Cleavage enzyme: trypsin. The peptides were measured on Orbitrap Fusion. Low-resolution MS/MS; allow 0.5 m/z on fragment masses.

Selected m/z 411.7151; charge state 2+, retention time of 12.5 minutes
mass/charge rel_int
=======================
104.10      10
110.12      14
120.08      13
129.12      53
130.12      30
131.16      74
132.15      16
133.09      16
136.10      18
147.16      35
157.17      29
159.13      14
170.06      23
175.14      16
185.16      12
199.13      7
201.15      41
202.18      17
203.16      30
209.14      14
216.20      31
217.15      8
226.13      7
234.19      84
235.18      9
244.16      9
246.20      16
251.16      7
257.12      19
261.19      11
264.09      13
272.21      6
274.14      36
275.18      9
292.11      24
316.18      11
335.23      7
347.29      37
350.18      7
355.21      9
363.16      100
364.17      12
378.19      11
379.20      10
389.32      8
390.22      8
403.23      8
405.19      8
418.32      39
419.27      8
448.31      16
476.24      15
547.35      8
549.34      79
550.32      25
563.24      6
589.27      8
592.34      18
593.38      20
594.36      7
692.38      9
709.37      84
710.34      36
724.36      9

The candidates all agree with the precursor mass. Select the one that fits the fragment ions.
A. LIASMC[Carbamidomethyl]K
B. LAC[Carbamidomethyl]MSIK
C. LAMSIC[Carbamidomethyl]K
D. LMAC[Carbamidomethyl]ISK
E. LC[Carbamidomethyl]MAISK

(E)
Compare the matched b and y ions: 3 for A, 7 for B, 6 for C, 8 for D and 13 for E.

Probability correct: 0.99
Assignments: Imm-M = 104.10, y1-H2O = 129.12, y1 = 147.16, y2-H2O = 216.20, y2 = 234.19, a2 = 246.20, b2 = 274.14, y3 = 347.29, y6++ = 355.21, b3 = 405.19, y4 = 418.32, y4 M+1 = 419.27, b4 = 476.24, y5 = 549.34, y5 M+1 = 550.32, b5 = 589.27, y6-NH3 = 692.38, y6 = 709.37, y6 M+1 = 710.34